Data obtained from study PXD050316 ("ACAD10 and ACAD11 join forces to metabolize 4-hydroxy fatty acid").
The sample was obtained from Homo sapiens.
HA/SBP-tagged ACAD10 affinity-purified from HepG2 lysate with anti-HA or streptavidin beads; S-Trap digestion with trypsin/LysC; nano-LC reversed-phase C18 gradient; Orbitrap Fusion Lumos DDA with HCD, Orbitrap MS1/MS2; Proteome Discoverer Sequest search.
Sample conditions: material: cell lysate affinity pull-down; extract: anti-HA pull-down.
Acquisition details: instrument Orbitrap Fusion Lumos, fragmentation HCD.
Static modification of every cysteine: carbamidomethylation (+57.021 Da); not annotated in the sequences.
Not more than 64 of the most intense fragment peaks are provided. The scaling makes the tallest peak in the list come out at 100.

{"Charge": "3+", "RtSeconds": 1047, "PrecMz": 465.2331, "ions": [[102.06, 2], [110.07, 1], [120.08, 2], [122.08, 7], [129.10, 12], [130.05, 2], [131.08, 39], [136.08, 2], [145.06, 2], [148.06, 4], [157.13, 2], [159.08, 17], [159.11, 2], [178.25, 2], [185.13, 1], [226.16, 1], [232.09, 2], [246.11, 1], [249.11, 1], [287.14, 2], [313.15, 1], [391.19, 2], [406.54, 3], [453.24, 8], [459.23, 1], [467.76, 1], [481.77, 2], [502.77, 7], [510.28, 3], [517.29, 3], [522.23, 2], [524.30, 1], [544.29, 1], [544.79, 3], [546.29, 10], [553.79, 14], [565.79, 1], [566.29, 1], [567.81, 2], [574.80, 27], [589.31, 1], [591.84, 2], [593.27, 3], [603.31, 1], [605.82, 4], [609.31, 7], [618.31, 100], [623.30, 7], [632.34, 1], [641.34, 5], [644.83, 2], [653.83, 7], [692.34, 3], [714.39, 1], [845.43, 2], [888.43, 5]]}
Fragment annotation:
148.06 → y1
391.19 → y3
522.23 → y4
593.27 → y5
692.34 → y6
453.24 → y8^2
502.77 → y9^2
546.29 → y10^2
574.80 → y11^2
618.31 → y12^2
653.83 → y13^2
159.08 → b2
246.11 → b3
130.05 → y1-H2O
287.14 → y2-NH3
888.43 → y8-NH3
565.79 → y11-H2O^2
566.29 → y11-NH3^2
609.31 → y12-H2O^2
644.83 → y13-H2O^2
131.08 → a2
459.23 → prec-H2O^3
145.06 → int(SG)
232.09 → int(SGS)
102.06 → E immonium
Suggested sequence: SASGSVGRVAMSRE
Confidence: firm
Modified residues: none
Mass error: -0.4 ppm
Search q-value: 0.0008
Residues the ladder does not order: G7-R8, S12-R13